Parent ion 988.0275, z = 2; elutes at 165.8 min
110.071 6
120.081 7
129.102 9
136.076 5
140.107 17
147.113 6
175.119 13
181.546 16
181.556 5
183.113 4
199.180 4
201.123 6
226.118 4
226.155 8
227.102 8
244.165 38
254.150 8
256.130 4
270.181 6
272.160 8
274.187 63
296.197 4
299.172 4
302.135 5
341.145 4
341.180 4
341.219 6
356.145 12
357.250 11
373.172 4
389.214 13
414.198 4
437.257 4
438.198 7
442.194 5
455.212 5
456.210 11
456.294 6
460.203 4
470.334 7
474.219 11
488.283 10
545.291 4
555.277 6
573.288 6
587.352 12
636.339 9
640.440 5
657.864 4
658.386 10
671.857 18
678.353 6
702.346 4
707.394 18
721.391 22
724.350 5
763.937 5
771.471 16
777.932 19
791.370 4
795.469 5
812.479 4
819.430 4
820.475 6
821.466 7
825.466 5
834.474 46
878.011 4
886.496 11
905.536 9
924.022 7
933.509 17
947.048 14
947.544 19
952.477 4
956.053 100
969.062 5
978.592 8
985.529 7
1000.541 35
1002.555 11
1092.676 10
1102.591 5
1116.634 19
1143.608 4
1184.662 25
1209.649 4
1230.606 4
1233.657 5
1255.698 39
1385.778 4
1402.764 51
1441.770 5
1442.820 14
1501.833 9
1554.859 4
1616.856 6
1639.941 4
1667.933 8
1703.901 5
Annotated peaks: F immonium (120.08), y1 (175.12), a3 (244.17), b3-H2O (254.15), int. AVV (270.18), b3 (272.16), y2 (274.19), int. SDV (302.14), b4-H2O (341.18), int. GISD (373.17), y3 (389.21), int. K(prop)ND (414.20), b5-H2O (456.21), b5 (474.22), y4 (488.28), a6 (545.29), b6-H2O (555.28), b6 (573.29), y5 (587.35), y6 (658.39), b7-H2O (702.35), y7 (771.47), y8 (886.50), y9 (1000.54), y10 (1184.66), y11 (1255.70), y12 (1402.76), y13 (1501.83), y14 (1616.86), y15 (1703.90)
Matches:
  TGISDVFAK(prop)NDLAVVDVR (probable)
Chemical formula: C87H143N23O29 | Calculated mass: 1974.0422 Da | Mass error: -0.9 ppm | Explained intensity: 40% | Bond coverage: 15 of 17 | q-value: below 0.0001 | Protein match: Nucleolin (NCL, P19338) | Taxon: Homo sapiens | Measured neutral mass: 1974.040 Da | Residues the ladder does not order: T1-I3

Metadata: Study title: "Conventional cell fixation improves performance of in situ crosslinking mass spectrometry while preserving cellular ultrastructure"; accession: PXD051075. Species in the dataset: Escherichia coli and Homo sapiens. Sample details: strain: A549; material: cells; treatment: 4% formaldehyde fixation; dose: 1 mM labeling reagent; time: 30 min labeling; medium: Ham's F-12K with 10% FBS. Proteolysis: trypsin. The measurements used Orbitrap Eclipse as the mass spectrometer and HCD for fragmentation.